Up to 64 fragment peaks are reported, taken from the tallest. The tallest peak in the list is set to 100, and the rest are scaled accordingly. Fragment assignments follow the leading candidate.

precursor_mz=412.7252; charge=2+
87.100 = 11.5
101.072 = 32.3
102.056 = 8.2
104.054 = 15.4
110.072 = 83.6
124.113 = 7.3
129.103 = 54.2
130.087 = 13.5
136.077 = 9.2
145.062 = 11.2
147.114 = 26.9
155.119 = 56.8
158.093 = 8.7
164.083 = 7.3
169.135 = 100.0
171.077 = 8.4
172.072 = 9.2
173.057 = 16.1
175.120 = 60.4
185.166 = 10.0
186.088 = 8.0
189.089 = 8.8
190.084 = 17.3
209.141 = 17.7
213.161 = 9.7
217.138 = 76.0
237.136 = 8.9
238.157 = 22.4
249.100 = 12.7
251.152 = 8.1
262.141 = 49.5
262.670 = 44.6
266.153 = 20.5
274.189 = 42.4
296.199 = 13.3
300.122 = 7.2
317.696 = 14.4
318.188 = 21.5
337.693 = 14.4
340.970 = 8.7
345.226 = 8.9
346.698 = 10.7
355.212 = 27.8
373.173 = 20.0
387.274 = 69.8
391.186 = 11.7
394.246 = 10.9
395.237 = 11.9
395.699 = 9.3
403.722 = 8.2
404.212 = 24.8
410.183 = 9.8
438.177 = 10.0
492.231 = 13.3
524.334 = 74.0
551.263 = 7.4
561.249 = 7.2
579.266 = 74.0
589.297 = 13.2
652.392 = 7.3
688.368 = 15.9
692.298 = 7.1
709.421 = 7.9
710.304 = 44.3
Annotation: 102.056 = Imm-E | 110.072 = Imm-H | 158.093 = y1-NH3 | 172.072 = b2 | 175.120 = y1 | 262.670 = y4 2+ | 274.189 = y2 | 318.188 = y5-H2O 2+ | 346.698 = y6-H2O 2+ | 387.274 = y3 | 403.722 = precursor-H2O 2+ | 404.212 = precursor-NH3 2+ | 410.183 = a4 | 438.177 = b4 | 524.334 = y4 | 551.263 = b5
Likeliest peptide: NGEHIVR (0.95)
Molecular formula: C34H57N13O11; Share of listed intensity explained: 33%; Bonds covered: 5 of 6; Organism: Bombyx mori

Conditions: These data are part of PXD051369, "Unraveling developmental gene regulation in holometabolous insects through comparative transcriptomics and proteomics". The sample was obtained from Bombyx mori. Enzyme: trypsin. Mass spectrometer Orbitrap Exploris 480, fragmentation HCD.